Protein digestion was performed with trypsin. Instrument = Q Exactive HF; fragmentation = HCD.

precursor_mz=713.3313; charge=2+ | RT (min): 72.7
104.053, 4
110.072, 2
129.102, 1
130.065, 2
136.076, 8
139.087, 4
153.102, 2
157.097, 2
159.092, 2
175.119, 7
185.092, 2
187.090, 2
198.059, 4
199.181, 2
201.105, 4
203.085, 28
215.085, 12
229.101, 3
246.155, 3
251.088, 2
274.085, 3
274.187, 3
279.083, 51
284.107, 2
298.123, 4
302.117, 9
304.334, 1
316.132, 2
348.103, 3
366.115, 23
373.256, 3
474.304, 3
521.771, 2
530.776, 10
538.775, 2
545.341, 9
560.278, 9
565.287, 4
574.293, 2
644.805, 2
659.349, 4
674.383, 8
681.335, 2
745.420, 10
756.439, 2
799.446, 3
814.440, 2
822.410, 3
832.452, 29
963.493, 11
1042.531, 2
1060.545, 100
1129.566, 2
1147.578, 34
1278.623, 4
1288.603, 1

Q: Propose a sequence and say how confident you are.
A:
#1 M[+15.9949]MSPMSAEATVVR 85%
#2 MM[+15.9949]SPMSAEATVVR 15%

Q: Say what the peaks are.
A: 175.119 = y1 | 274.187 = y2 | 373.256 = y3 | 474.304 = y4 | 545.341 = y5 | 674.383 = y6 | 745.420 = y7 | 832.452 = y8 | 963.493 = y9 | 1060.545 = y10 | 530.776 = y10++ | 1147.578 = y11 | 574.293 = y11++ | 1278.623 = y12 | 279.083 = b2 | 366.115 = b3 | 814.440 = y8-H2O | 1042.531 = y10-H2O | 521.771 = y10-H2O++ | 1129.566 = y11-H2O | 565.287 = y11-H2O++ | 215.085 = b2-CH4SO | 302.117 = b3-CH4SO | 348.103 = b3-H2O | 251.088 = a2 | 681.335 = p-CH4SO++ | 157.097 = int SP-CO | 185.092 = int SP | 201.105 = int PM-CO | 229.101 = int PM | 298.123 = int MSP-H2O | 316.132 = int MSP | 104.053 = immonium M

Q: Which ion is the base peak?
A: m/z 1060.545 is identified as y10, representing the last 10 residues (PMSAEATVVR), charge 1+.

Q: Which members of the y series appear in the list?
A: y1, y2, y3, y4, y5, y6, y7, y8, y9, y10, y11 and y12.